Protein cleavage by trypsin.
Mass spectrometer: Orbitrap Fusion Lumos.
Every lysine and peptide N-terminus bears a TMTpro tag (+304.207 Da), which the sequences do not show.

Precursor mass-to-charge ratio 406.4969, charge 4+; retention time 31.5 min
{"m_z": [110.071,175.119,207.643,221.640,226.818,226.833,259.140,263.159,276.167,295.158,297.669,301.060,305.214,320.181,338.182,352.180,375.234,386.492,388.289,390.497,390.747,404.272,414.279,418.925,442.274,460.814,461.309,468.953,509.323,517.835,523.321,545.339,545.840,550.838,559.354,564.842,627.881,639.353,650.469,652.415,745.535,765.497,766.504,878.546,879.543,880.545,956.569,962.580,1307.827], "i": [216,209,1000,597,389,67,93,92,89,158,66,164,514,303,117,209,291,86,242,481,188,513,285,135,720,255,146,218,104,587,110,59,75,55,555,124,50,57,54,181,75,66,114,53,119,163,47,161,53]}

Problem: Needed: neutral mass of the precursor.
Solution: Neutral mass = 4 × (m/z − 1.00728) = 1621.958 Da.

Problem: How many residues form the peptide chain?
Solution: 8 amino acid residues.

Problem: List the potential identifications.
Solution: HM(ox)NIKVTR
P(correct): 0.99
Also possible: none

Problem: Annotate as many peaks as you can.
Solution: H immonium = 110.071, y(1) = 175.119, b(1)++ = 221.640, y(2)-NH3 = 259.140, y(2) = 276.167, b(2)++ = 295.158, whole tag = 305.214, b(3)++ = 352.180, y(3) = 375.234, precursor-CH4SO++++ = 390.497, precursor-CH4SO++++ M+1 = 390.747, y(4)++ = 404.272, a(1) = 414.279, b(1) = 442.274, y(5)++ = 460.814, y(6)-NH3++ = 509.323, y(6)++ = 517.835, b(3)-CH4SO = 639.353

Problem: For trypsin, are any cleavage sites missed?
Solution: Count: 1. Location: after K5.